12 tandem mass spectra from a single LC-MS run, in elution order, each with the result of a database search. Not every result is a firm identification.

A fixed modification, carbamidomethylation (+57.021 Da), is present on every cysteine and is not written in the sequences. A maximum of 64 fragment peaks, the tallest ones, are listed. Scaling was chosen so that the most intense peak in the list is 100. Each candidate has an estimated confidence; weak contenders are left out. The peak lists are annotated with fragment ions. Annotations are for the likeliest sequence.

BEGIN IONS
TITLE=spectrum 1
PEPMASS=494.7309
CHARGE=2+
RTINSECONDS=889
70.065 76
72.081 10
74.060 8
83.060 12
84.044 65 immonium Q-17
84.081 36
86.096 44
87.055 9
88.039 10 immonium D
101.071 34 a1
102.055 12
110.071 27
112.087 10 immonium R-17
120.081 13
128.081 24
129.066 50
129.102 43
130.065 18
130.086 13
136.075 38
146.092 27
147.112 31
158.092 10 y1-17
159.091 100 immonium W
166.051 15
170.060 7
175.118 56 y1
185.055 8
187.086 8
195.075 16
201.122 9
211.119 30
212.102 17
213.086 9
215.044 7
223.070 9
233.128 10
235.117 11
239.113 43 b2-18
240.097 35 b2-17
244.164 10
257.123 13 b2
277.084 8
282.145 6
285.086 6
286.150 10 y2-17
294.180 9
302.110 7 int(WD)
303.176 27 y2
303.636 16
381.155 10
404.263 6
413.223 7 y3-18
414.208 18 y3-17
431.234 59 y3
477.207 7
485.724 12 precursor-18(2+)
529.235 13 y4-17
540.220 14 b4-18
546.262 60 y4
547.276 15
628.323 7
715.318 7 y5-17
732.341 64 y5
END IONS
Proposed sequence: QQWDQQR
ID confidence: high, 95%
Close rivals: n/a
Share of listed intensity explained: 48%; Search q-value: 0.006; Measured neutral mass: 987.447 Da

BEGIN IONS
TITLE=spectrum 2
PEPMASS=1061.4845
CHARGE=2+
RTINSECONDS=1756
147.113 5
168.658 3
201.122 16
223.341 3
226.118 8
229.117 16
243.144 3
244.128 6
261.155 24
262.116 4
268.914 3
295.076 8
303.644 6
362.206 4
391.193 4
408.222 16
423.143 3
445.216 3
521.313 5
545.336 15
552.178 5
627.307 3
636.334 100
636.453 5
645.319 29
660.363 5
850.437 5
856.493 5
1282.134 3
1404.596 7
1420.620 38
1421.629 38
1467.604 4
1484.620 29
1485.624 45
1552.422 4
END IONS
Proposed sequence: none found
Measured neutral mass: 2120.954 Da

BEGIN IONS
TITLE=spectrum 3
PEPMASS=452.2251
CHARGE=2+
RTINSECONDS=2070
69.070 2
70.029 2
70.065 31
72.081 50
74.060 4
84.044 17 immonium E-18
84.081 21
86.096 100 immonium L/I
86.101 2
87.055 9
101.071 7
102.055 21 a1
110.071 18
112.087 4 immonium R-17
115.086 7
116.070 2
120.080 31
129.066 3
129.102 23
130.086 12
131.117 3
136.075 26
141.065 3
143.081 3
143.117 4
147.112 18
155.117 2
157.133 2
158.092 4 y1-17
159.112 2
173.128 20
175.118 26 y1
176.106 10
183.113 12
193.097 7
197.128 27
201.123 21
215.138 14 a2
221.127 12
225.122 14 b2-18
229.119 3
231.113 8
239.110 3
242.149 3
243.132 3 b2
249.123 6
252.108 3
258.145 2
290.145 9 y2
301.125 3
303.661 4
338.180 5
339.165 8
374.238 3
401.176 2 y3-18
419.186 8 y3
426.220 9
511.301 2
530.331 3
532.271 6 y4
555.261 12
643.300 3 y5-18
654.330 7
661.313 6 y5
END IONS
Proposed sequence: ELELEDR
ID confidence: low, 45%
Close rivals: ELEIEDR - low, 45%
Measured neutral mass: 902.436 Da

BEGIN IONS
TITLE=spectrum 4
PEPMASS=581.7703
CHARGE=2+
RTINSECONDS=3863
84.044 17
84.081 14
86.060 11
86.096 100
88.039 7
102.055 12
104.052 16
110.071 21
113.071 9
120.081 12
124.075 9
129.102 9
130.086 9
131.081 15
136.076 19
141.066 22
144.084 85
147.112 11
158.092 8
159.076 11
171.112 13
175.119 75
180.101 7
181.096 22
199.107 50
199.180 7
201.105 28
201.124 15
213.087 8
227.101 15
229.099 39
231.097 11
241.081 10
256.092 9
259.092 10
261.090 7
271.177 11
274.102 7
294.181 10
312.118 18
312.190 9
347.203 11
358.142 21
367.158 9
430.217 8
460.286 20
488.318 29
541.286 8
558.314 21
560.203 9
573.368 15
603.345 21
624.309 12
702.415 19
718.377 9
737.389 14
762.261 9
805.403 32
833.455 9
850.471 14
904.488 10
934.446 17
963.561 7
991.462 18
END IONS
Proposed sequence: unidentified
Measured neutral mass: 1161.526 Da
A peptide near this m/z would explain some peaks: EEAMEILTAR/2 at m/z 581.79, with 175.119 = y1 | 259.092 = b2 | 347.203 = y3 | 460.286 = y4 | 573.368 = y5 | 702.415 = y6 | 833.455 = y7 | 904.488 = y8

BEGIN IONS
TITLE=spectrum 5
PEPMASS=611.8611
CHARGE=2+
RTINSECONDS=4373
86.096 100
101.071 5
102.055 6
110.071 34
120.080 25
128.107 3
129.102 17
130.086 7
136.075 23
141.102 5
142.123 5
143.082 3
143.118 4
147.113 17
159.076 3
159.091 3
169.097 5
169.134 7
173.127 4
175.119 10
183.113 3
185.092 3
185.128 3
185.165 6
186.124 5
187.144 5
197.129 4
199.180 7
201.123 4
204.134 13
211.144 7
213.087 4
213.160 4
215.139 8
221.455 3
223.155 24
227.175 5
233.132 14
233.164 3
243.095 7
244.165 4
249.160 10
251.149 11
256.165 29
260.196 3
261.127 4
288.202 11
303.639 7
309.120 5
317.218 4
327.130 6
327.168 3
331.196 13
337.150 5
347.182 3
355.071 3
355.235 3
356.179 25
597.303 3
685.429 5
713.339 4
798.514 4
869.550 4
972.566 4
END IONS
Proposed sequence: unidentified
Measured neutral mass: 1221.708 Da

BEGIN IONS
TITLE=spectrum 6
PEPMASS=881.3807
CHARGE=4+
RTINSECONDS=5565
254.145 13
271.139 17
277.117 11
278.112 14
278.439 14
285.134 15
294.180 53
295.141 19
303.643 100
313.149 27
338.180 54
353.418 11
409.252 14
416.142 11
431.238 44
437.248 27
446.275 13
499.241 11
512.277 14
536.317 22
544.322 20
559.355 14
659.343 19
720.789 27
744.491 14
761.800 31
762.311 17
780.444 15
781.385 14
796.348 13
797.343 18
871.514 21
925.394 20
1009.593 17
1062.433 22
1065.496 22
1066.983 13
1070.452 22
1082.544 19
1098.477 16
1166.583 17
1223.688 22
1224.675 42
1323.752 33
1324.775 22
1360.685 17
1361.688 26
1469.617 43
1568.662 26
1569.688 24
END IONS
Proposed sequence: no reliable match
Measured neutral mass: 3521.494 Da

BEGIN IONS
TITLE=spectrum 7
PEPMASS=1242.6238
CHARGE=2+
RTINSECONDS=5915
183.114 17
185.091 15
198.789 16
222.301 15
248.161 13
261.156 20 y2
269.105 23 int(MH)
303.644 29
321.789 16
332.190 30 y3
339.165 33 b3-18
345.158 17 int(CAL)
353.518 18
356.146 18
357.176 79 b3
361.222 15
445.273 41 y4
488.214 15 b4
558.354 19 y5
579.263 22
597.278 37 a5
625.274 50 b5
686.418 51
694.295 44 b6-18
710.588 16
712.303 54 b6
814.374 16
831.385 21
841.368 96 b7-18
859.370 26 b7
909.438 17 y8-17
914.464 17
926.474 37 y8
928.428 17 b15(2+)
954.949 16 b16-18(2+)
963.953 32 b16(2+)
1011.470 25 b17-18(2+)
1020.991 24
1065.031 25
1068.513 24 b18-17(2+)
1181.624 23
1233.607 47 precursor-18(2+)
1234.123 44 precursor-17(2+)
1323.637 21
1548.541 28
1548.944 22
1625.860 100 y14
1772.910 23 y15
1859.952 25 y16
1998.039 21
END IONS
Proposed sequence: EVQMHSFPLQFTLHCALLANK
ID confidence: very high, 99%
Close rivals: n/a
Share of listed intensity explained: 67%; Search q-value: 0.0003; Measured neutral mass: 2483.233 Da

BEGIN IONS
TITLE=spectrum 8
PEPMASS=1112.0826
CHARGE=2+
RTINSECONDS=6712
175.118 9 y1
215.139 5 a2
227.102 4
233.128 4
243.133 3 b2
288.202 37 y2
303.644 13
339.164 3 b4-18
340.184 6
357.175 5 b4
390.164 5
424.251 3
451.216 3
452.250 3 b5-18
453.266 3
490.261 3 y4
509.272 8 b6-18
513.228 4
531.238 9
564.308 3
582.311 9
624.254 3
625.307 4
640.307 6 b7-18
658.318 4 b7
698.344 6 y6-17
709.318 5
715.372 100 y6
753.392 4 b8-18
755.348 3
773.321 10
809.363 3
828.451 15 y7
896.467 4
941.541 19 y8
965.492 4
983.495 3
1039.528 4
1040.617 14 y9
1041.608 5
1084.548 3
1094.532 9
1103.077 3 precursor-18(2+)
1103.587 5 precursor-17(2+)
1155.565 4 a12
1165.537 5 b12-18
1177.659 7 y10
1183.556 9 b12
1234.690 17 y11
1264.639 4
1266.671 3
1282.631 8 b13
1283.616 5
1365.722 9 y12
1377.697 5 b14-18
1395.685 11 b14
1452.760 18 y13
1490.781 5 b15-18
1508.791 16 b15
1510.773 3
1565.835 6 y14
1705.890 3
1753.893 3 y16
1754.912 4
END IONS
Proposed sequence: EIGGLGMLSMGHVLIPQSDLR
ID confidence: low, 50%
Close rivals: ELGGLGMLSMGHVLIPQSDLR - low, 50%
Measured neutral mass: 2222.151 Da

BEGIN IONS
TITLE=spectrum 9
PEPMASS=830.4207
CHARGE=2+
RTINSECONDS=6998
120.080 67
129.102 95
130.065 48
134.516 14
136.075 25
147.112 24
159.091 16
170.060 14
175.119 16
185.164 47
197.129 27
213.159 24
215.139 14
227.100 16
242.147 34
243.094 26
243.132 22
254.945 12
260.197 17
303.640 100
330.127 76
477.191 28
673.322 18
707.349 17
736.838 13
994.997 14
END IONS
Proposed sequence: no peptide assigned
Measured neutral mass: 1658.827 Da

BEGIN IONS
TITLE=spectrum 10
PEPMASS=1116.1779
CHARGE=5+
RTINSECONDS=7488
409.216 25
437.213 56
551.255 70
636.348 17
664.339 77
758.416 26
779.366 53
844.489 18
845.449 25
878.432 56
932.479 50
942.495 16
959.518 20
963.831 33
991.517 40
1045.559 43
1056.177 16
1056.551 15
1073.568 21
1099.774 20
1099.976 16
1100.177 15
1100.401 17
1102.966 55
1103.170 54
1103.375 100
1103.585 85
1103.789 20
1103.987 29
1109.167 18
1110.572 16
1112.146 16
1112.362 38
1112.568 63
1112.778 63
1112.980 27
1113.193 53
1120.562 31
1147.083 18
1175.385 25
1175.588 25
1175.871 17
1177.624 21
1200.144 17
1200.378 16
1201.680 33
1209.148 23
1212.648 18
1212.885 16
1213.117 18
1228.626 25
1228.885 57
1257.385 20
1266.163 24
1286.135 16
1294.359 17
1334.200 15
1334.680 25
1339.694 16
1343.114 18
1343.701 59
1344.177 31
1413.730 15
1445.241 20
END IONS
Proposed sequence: not identified
Measured neutral mass: 5575.853 Da

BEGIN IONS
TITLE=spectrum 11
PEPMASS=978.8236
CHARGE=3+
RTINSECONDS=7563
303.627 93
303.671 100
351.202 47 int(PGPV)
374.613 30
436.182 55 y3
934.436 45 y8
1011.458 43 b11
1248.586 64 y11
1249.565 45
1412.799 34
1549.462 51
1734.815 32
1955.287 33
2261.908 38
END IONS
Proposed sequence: DQNNGLGSGPAPGPVVLLNSLNVDAVCEK
ID confidence: low, 60%
Close rivals: another sequence or form - low, 40%
Measured neutral mass: 2933.449 Da

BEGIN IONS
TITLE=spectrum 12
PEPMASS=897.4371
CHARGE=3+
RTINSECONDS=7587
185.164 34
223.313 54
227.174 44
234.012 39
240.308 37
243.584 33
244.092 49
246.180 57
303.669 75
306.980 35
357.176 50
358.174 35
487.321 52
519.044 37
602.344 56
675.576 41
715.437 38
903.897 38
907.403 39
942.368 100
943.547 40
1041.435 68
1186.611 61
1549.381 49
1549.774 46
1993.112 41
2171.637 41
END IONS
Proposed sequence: no confident match
Measured neutral mass: 2689.289 Da

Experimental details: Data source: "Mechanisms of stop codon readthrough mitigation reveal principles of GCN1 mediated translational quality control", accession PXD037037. The study covers Caenorhabditis elegans and Homo sapiens. Protein cleavage by trypsin. Acquisition details: instrument Q Exactive HF, fragmentation HCD.